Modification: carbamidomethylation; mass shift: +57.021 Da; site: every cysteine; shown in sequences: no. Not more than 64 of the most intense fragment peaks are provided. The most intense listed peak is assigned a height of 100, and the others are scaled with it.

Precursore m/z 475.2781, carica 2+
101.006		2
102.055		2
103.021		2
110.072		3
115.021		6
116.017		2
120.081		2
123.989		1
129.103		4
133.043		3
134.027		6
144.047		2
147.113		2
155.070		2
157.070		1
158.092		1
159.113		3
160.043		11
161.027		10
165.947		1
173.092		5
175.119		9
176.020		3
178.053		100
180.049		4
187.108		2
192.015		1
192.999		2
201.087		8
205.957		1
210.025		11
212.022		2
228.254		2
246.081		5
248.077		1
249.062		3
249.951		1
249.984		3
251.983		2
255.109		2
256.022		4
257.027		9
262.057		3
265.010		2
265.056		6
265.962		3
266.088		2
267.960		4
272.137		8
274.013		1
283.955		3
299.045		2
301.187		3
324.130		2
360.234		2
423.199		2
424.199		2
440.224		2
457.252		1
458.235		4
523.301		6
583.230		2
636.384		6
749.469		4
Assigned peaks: y1 175.119; y3 360.234; y4 523.301; y5 636.384; y6 749.469; b2 201.087; y1-NH3 158.092; a2 173.092; immonium E 102.055
Possible peptides:
1. AELLYGKR - probable, 90%
Elemental formula: C43H72N12O12
Precursor mass error: +2.5 ppm
Bond coverage: 5 of 7
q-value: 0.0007
Neutral mass: 948.542 Da
Residues the ladder does not order: A1-E2, G6-K7

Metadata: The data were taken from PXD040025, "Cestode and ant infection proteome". Species sampled: Temnothorax nylanderi. Digestion protease: trypsin. How were the spectra acquired? On Q Exactive HF, using HCD.